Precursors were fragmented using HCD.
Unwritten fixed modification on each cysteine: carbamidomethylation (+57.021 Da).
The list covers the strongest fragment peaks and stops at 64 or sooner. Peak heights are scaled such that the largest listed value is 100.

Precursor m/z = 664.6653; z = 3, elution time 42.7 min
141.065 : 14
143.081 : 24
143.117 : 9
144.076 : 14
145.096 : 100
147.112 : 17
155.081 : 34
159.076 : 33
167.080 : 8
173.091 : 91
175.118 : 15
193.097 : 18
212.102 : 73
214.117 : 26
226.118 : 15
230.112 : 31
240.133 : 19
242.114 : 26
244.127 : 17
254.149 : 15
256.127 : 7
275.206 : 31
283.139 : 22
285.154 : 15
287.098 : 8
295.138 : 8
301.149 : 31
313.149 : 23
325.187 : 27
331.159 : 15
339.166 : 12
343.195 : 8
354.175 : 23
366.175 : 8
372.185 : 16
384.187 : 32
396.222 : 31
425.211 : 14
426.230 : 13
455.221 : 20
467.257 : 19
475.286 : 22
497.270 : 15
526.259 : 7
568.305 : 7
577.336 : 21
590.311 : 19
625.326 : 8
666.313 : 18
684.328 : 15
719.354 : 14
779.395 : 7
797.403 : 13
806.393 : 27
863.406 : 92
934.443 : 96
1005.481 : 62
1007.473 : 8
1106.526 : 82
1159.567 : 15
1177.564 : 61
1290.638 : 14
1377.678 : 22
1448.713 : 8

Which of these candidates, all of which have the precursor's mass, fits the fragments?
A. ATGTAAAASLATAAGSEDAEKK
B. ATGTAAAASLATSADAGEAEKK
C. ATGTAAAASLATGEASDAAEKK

A, which is ATGTAAAASLATAAGSEDAEKK.

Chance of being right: 99%
Peak identities: internal TG-H2O 141.07, internal AA 143.08, a2 145.10, y1 147.11, b2-H2O 155.08, internal TG 159.08, b2 173.09, b3-H2O 212.10, internal AAA 214.12, internal TAA-H2O 226.12, b3 230.11, internal TAA 244.13, y2 275.21, internal AAAA 285.15, internal GTAA 301.15, b4-H2O 313.15, b4 331.16, internal AASL 343.20, b5-H2O 384.19, b6-H2O 455.22, y4 475.29, b7-H2O 526.26, y5 590.31, b9-H2O 684.33, y6 719.35, y7 806.39, y8 863.41, y9 934.44, y10 1005.48, y11 1106.53, y12 1177.56, y13 1290.64, y14 1377.68, y15 1448.71